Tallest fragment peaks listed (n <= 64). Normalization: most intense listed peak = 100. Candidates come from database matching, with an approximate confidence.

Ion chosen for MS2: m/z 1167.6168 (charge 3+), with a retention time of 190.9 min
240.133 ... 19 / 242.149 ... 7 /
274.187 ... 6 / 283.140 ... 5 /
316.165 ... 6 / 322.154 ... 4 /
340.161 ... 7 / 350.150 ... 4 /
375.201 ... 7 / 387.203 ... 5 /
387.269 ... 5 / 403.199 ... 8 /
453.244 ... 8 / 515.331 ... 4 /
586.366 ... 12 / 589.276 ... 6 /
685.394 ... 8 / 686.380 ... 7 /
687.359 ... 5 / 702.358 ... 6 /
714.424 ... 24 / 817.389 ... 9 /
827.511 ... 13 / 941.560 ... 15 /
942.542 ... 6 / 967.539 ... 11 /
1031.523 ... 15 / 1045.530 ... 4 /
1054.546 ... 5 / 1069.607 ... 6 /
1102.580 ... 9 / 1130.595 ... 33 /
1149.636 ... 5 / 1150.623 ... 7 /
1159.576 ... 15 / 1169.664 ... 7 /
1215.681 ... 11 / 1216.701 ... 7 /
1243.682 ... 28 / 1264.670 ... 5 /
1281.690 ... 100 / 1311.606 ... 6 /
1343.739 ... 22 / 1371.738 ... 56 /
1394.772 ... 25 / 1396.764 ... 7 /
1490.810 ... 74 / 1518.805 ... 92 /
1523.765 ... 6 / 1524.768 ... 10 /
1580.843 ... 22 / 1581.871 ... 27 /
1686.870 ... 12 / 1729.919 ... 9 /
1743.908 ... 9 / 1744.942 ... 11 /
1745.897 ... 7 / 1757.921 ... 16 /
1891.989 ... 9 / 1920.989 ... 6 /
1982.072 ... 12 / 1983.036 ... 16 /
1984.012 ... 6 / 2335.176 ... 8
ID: VIQSTRPNAYLQFPAAYWIDPQNIQAQLVR, high, 99%
Modified residues: none | Formula: C161H246N44O44 | Precursor error: -2.3 ppm | Intensity explained: 80% | Cleavages seen: 20 of 29 | Protein: Protein kinase domain-containing protein (A0A3Q0KTA0) | Location: 273-302 | Species: Schistosoma mansoni | Measured neutral mass: 3499.829 Da | Residues the ladder does not order: V1-R6, P7-A9, P14-A15, V29-R30
Peak annotations: 1281.69 is y11 | 1518.81 is b13 | 1490.81 is a13 | 1371.74 is b12 | 1130.60 is b10 | 1243.68 is b11 | 1394.77 is y12 | 714.42 is y6 | 1580.84 is y13 | 1343.74 is a12 | 240.13 is internal PAA | 1757.92 is b16 | 1983.04 is y17 | 941.56 is y8 | 1159.58 is b20-NH3^2 | 827.51 is y7 | 586.37 is y5 | 1686.87 is b15 | 1215.68 is a11 | 967.54 is b9 | 1743.91 is y14 | 403.20 is internal PAAY | 685.39 is b6 | 2335.18 is b20 | 453.24 is internal PQNI | 686.38 is b12^2 | 340.16 is internal PQN | 242.15 is internal IQ | 1069.61 is y9 | 1920.99 is b17 | 702.36 is internal PAAYWI | 589.28 is internal PAAYW | 316.17 is internal FPA | 274.19 is y2 | 387.27 is y3 | 1149.64 is y10-NH3 | 387.20 is internal FPAA | 283.14 is internal PNA | 1264.67 is y11-NH3 | 1045.53 is b18-NH3^2 | 322.15 is internal YW-CO | 350.15 is internal YW | 515.33 is y4

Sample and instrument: Organism(s): Schistosoma mansoni. Sample details: material: male posterior third (back end); time: adult, 45 days after mouse infection; sex: male. Protease used: trypsin.